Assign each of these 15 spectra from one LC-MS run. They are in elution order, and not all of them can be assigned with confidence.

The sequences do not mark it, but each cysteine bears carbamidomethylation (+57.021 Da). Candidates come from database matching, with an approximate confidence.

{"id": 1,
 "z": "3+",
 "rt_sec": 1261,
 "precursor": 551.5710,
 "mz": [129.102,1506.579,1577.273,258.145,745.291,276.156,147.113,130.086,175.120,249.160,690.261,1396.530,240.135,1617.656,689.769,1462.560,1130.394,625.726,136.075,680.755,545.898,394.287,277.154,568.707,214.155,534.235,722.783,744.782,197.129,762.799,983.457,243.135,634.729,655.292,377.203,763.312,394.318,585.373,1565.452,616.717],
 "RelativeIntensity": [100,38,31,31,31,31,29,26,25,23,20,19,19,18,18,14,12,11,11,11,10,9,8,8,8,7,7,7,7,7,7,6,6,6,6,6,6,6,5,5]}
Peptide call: KQIEASSSEYDTEK plus a calcium ion in place of two protons (+37.947 Da), site not determined
Confidence: 0.40
Other possibilities: something else (0.60)
Fragment ions:
y1-H2O: 129.102
y1-NH3: 130.086
imm. Y: 136.075
y1: 147.113
b2-NH3: 240.135
y2-H2O: 258.145
y2: 276.156
y3: 377.203
p-NH3³⁺: 545.898
y5: 655.292
b12-NH3²⁺: 680.755
y12-H2O²⁺: 689.769
y12-NH3²⁺: 690.261
b13-H2O²⁺: 744.782
b13-NH3²⁺: 745.291
y13²⁺: 762.799
y12: 1396.530
b13: 1506.579

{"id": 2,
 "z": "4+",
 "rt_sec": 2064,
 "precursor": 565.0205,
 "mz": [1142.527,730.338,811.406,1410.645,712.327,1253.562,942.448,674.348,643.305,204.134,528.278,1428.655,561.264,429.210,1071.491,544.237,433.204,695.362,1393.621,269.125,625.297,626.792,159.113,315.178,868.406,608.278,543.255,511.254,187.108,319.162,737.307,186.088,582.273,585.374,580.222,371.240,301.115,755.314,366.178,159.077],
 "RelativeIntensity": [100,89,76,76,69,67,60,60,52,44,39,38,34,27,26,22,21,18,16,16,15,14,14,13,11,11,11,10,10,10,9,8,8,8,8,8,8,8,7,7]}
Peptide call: KNADVDSVGTQAEMHLQNN[Deamidated]GK
Confidence: 0.98
Bonds covered: 14 of 20
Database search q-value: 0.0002
Fragment ions:
internal-GT: 159.077
internal-NA: 186.088
y2-NH3: 187.108
y2: 204.134
internal-NAD: 301.115
y3: 319.162
b4: 429.210
y4: 433.204
b5-NH3: 511.254
b5: 528.278
y5-NH3: 544.237
y5: 561.264
b6-H2O: 625.297
y11-H2O²⁺: 626.792
b6: 643.305
y6: 674.348
b7-H2O: 712.327
b7: 730.338
y7: 811.406
y8: 942.448
y9: 1071.491
y10: 1142.527
y11-NH3: 1253.562
y13-H2O: 1410.645
y13: 1428.655

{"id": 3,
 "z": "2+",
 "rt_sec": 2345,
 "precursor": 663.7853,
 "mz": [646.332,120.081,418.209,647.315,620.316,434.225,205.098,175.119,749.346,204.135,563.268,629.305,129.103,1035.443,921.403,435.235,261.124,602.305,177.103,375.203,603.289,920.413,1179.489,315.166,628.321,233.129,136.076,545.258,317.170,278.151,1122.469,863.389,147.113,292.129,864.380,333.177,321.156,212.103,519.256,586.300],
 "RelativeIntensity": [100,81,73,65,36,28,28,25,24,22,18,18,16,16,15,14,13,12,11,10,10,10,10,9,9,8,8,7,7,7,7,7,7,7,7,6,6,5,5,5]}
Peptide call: FGSN[Deamidated]GNWETEGK
Confidence: 0.90
Other possibilities: FGSNGN[Deamidated]WETEGK (0.10)
Localization is not certain.
Bonds covered: 11 of 11
Fragment ions (top candidate):
imm. F: 120.081
y1-H2O: 129.103
y1: 147.113
a2: 177.103
y2: 204.135
b2: 205.098
b3: 292.129
y3-H2O: 315.166
y3: 333.177
y4: 434.225
y5-H2O: 545.258
y5: 563.268
y6: 749.346
y7: 863.389
y8: 920.413
y9: 1035.443
y10: 1122.469
y11: 1179.489

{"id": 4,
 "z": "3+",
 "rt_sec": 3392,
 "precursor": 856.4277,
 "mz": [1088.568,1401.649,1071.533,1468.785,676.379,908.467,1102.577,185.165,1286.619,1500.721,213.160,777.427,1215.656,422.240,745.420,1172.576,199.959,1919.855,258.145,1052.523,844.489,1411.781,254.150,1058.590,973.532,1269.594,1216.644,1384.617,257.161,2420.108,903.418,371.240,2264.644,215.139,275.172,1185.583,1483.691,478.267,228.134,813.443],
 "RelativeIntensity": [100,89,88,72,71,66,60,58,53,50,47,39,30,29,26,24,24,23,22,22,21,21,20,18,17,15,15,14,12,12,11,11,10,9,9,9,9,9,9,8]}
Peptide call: LKDN[Deamidated]LIDQGKEEMSDSDIIFQK
Confidence: 0.45
Other possibilities: LKDNLIDQGKEEMSDSDIIFQK isolated at M+1 (0.10); something else (0.45)
The 1 Da shift has two readings: isotope or deamidation.
Fragment ions (top candidate):
y2-H2O: 257.161
y2-NH3: 258.145
y2: 275.172
y3: 422.240
y6-H2O: 745.420
b7: 813.443
y9: 1052.523
b17: 1919.855

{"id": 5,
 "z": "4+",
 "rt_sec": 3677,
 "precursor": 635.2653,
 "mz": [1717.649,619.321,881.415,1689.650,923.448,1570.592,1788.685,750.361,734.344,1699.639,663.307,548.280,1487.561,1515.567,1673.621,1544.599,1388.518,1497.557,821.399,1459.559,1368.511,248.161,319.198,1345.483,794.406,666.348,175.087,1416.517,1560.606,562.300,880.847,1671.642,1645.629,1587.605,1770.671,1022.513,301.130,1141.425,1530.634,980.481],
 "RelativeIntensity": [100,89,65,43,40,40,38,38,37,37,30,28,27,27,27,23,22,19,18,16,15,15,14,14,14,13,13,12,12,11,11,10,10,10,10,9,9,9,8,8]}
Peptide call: no confident match

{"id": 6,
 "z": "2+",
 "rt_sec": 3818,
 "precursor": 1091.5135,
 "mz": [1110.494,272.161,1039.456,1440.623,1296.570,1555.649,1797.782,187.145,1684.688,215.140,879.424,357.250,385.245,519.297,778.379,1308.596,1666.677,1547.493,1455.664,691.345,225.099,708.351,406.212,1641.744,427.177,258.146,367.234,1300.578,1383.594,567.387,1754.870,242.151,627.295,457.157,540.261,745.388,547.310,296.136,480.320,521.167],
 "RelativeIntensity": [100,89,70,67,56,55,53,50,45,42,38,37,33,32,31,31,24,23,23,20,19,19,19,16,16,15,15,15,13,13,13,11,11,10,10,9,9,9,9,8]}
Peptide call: HSAMLSVFPDEDFSATLDAK isolated at M+1
Confidence: 0.90
Bonds covered: 8 of 19
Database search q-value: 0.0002
Fragment ions:
b2: 225.099
b3: 296.136
b4: 427.177
b5: 540.261
y5: 547.310
b6: 627.295
b7-H2O: 708.351
y12: 1308.596
y13: 1455.664

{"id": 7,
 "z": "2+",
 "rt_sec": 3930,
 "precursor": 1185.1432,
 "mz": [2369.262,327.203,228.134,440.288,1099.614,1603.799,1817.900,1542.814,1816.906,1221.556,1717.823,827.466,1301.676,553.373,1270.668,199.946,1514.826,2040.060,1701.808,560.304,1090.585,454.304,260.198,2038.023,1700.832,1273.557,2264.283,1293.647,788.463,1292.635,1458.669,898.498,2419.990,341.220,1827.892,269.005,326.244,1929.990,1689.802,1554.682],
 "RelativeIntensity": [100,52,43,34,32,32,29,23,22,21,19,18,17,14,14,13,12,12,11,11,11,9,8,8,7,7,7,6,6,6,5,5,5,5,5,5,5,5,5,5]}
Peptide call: VQVLIVNPVDSDAVAPAVNDAIK and a sodium ion in place of a proton (+21.982 Da), position not fixed by the fragments
Confidence: 0.90
Fragment ions:
b2: 228.134
y2: 260.198
internal-VLI: 326.244
b3: 327.203
internal-QVL: 341.220
b4: 440.288
internal-QVLI: 454.304
b5: 553.373
y5: 560.304
y8: 827.466
y9: 898.498
b10: 1099.614
y13: 1270.668
b12: 1301.676
a15: 1514.826
b15: 1542.814
y16: 1603.799
y17: 1717.823
y18: 1816.906
y18 isotope: 1817.900
y19: 1929.990
p: 2369.262

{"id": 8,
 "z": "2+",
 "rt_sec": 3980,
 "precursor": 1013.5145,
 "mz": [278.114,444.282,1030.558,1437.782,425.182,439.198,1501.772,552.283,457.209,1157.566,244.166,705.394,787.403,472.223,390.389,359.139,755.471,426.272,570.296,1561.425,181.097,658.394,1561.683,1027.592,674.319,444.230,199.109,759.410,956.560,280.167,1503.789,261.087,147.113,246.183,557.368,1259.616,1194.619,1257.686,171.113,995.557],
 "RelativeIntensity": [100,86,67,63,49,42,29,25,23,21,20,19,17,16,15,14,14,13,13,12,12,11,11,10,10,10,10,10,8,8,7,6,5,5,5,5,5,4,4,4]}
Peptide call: YNFVPM[Oxidation]NLPLDYQGIPK isolated at M+1
Confidence: 0.99
Bonds covered: 8 of 16
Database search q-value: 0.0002
Fragment ions:
y1: 147.113
y2: 244.166
b2-NH3: 261.087
b2: 278.114
internal-PM[Oxidation]N: 359.139
b3: 425.182
internal-PM[Oxidation]NL: 472.223
internal-PLDYQG: 674.319
y6: 705.394
y9: 1030.558
y11: 1257.686
y13-CH4SO: 1437.782
y13: 1501.772

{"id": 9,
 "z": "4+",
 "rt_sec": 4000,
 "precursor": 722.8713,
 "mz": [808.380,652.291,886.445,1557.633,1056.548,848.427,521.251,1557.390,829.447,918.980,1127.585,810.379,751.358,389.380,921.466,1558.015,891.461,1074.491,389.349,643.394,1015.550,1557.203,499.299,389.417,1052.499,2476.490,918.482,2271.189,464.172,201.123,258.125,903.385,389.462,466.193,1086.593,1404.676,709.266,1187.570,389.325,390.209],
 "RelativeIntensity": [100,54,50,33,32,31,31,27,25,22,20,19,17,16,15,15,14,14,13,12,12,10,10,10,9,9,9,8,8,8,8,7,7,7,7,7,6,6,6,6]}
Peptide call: VPPHVLVEKEDLTSGYAMLGVMMNTR isolated at M+1
Confidence: 0.90
Bonds covered: 8 of 25
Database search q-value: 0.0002
Fragment ions:
y3: 390.209
y4: 521.251
b6: 643.394
y5: 652.291
y6: 751.358
y7: 808.380
b17²⁺: 918.482
b17²⁺ isotope: 918.980
y8: 921.466
y9: 1052.499

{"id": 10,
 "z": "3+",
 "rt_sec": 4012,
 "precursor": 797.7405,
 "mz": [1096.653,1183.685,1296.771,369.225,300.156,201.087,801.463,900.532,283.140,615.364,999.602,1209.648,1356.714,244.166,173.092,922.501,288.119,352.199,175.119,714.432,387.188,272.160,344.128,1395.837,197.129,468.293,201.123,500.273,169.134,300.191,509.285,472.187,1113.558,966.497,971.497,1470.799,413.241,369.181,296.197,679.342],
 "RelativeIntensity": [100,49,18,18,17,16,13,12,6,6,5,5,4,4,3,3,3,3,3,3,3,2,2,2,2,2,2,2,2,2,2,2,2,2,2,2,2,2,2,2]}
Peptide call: PGQPAPMDGAIFSSLGLHELEPK
Confidence: 0.60
Other possibilities: something else (0.40)
Fragment ions:
y2: 244.166
b3: 283.140
y8: 922.501
y11: 1209.648
y12: 1356.714

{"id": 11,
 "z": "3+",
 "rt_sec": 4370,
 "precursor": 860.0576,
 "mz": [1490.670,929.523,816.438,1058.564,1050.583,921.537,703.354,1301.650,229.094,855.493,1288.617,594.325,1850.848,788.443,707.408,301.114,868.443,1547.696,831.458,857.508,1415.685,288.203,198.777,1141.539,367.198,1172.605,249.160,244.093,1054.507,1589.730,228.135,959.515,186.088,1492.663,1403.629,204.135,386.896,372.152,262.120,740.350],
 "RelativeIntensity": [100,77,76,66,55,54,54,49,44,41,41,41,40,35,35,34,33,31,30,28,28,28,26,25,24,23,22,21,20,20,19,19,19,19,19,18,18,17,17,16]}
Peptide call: no peptide assigned

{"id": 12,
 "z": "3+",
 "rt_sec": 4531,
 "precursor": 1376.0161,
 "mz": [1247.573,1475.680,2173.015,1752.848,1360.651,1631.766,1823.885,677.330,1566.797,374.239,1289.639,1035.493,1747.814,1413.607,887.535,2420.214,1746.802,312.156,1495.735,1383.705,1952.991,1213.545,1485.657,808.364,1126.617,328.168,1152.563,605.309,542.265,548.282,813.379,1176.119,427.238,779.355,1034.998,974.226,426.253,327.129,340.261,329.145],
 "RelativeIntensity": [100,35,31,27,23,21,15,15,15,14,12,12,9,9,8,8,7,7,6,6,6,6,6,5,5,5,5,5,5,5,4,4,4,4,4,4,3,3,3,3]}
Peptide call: IILPVDHVCAETFAADAKPVMVDGVDIPDNLMGMDVGAK isolated at M+2
Confidence: 0.90
Bonds covered: 16 of 38
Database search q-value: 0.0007
Fragment ions:
internal-PVD: 312.156
internal-PDN: 327.129
internal-PVM: 328.168
internal-AADA: 329.145
b3: 340.261
y4: 374.239
internal-PVMV: 427.238
internal-PVMVD: 542.265
internal-PVDHV: 548.282
y7: 677.330
y15-NH3²⁺: 779.355
y8: 808.364
b8: 887.535
y10: 1035.493
y12: 1247.573
y13: 1360.651
y14: 1475.680
b13: 1495.735
b14: 1566.797
y16: 1631.766
y17: 1746.802
y17 isotope: 1747.814
b16: 1752.848
b17: 1823.885
y21: 2173.015

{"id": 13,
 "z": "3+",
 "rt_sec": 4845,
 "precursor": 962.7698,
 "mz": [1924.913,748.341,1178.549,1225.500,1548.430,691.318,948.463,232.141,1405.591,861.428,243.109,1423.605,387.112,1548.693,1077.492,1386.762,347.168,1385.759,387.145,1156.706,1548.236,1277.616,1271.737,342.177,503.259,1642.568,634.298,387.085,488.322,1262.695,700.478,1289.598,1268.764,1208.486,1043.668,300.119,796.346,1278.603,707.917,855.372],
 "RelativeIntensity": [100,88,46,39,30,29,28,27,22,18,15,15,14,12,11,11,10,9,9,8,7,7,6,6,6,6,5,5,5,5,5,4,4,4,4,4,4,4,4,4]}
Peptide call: TPDYN[Deamidated]NLFSGDPTWVTESIGGMGVDGR
Confidence: 0.50
Other possibilities: TPDYNN[Deamidated]LFSGDPTWVTESIGGMGVDGR (0.45)
Localization is not certain.
Fragment ions (top candidate):
y2: 232.141
y3: 347.168
y5: 503.259
y6: 634.298
y7: 691.318
y8: 748.341
y9: 861.428
y10: 948.463
y11: 1077.492
y12: 1178.549
b11-NH3: 1208.486
b11: 1225.500
y13: 1277.616
b13-H2O: 1405.591
b13: 1423.605

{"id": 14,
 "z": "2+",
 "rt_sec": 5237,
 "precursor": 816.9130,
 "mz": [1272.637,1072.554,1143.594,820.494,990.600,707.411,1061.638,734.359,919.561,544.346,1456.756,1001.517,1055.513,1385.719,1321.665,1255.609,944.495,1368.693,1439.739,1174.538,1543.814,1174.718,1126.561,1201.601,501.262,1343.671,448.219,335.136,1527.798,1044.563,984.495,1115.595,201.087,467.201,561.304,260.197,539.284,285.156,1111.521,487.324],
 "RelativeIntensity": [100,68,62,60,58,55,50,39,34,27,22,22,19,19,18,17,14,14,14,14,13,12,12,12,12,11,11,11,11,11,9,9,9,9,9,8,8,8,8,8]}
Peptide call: ANSGHPGLPLGAAELAAS
Confidence: 0.90
Bonds covered: 10 of 17
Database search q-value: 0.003
Peptide ends: one end was not made by the enzyme
Fragment ions:
internal-AE: 201.087
b5: 467.201
b11²⁺: 501.262
internal-PLGAAE: 539.284
b8: 734.359
b10: 944.495
b11-NH3: 984.495
b11: 1001.517
a12: 1044.563
b12: 1072.554
a13: 1115.595
b13-NH3: 1126.561
b13: 1143.594
b14-NH3: 1255.609
b14: 1272.637
b15-NH3: 1368.693
b15: 1385.719
b16-NH3: 1439.739
b16: 1456.756
b17: 1527.798

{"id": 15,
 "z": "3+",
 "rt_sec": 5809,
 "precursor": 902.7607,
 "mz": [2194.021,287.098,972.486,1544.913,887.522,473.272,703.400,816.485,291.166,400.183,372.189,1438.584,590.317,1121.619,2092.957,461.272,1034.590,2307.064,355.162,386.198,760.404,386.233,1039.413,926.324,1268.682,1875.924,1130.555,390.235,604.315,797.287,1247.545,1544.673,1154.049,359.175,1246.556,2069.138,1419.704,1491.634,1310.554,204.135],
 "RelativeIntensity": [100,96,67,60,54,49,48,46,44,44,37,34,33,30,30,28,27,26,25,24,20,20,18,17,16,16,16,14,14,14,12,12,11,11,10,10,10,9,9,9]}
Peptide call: DGNIITGCGAGAAEEFSFALIEAVSGK plus a sodium ion in place of a proton (+21.982 Da), site not determined
Confidence: 0.90
Fragment ions:
y2: 204.135
b3: 287.098
y3: 291.166
a4: 372.189
y4: 390.235
b4: 400.183
y5: 461.272
y6: 590.317
y7: 703.400
y8: 816.485
y9: 887.522
y10: 1034.590
y11: 1121.619
y23²⁺: 1154.049
y12: 1268.682
y13: 1419.704
b15: 1438.584
y19: 1875.924
y21: 2092.957
y22: 2194.021

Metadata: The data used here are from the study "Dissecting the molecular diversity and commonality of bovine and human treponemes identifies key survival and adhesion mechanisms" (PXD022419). Digestion of the proteins employed trypsin. Instrument of acquisition: Q Exactive.